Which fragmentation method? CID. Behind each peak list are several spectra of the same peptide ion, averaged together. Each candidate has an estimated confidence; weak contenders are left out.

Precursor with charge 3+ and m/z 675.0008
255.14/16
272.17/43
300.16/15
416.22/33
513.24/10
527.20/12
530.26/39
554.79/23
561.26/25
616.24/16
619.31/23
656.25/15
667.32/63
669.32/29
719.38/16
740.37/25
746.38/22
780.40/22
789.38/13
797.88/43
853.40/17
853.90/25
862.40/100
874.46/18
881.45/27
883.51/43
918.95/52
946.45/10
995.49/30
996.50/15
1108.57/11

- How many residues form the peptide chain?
  It contains 17 residues.

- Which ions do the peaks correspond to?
  416.22 y4, 530.26 y5 +N, 667.32 y6 +H, 780.40 y7 +L, 881.45 y8 +T, 995.49 y9 +N, 1108.57 y10 +L, 554.79 y10^2, 619.31 y11^2 +E, 740.37 y13^2 +EL, 797.88 y14^2 +D, 862.40 y15^2 +E, 918.95 y16^2 +L, 300.16 b2 +WL, 513.24 y5-NH3, 853.40 y15-H2O^2, 853.90 y15-NH3^2, 272.17 a2, 669.32 precursor-NH3^3, 996.50 y9+i

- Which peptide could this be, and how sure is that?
  WLEDELELNTLHNPGSR
Confidence in the match: 99%
Lower-ranked matches: none

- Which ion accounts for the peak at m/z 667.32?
  m/z 667.32, ion y6, the last 6 residues (HNPGSR), charge 1+.

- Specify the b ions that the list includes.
  b2.